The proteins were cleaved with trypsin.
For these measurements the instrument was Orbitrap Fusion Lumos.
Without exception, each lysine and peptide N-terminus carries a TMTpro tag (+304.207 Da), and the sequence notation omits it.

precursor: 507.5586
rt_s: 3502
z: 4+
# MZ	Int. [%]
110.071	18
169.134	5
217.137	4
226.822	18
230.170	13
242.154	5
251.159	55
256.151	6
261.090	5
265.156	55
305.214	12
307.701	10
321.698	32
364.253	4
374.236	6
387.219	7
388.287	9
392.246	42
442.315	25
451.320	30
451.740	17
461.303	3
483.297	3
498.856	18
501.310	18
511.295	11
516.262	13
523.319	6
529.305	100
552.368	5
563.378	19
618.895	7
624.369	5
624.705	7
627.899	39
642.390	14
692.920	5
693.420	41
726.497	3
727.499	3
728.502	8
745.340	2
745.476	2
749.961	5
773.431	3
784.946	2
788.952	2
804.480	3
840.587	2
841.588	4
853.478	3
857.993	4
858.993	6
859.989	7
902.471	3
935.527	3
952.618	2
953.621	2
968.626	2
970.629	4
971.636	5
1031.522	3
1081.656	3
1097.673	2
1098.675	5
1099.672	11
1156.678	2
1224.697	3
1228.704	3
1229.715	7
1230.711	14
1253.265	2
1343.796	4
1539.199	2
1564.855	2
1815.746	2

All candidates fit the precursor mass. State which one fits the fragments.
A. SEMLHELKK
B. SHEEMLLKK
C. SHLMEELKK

Best fit: C
Matched fragment ions of the b and y series: 10 for A, 10 for B and 19 for C.

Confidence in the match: 0.99
Peak identities:
- Imm-H, 110.071
- b(2)-18^2+, 256.151
- internal ME, 261.090
- b(2)^2+, 265.156
- cleaved tag, 305.214
- b(3)^2+, 321.698
- a(1), 364.253
- b(4)^2+, 387.219
- b(1), 392.246
- y(2)^2+, 442.315
- y(1), 451.320
- b(5)^2+, 451.740
- y(3)^2+, 498.856
- a(2), 501.310
- b(2)-18, 511.295
- b(6)^2+, 516.262
- b(2), 529.305
- y(4)^2+, 563.378
- y(5)-18^2+, 618.895
- y(5)^2+, 627.899
- b(3), 642.390
- y(6)^2+, 693.420
- y(7)^2+, 749.961
- b(4), 773.431
- b(8)^2+, 788.952
- internal EELK, 804.480
- b(5), 902.471
- b(6), 1031.522